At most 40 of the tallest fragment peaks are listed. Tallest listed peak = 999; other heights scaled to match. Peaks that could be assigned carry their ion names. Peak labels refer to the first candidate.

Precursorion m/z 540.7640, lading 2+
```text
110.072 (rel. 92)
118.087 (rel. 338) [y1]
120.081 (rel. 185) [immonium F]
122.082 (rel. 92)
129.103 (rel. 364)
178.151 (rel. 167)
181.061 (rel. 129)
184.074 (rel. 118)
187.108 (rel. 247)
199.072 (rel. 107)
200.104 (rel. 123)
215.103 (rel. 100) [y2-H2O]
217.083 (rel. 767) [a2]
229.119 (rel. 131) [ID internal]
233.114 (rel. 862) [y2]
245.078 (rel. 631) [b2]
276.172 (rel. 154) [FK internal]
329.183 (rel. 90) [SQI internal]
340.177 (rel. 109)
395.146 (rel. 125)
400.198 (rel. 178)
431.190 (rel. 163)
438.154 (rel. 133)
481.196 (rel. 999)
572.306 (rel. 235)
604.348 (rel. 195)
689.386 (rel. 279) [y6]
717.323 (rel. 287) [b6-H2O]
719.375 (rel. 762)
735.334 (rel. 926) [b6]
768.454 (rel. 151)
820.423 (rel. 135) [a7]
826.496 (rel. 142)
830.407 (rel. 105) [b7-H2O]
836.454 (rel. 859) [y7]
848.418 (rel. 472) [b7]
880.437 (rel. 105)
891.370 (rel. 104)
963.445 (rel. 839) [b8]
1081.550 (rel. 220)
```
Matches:
1. DEFKSQIDV | firm, 99%
Formula: C47H73N11O18; Error: -0.1 ppm; Matched intensity: 59%; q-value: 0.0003; Protein match: Regulator of nonsense transcripts 1 (UPF1, Q92900); Protein positions: 1096-1104; Protein's organism: Homo sapiens; Observed mass: 1079.513 Da

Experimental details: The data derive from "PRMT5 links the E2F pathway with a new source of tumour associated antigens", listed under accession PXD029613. Sample origin: Homo sapiens. Recorded for this sample: strain: HCT116; material: colon cancer cells. The peptides went into the measurement without being digested by a protease. The instrument was Orbitrap Fusion Lumos.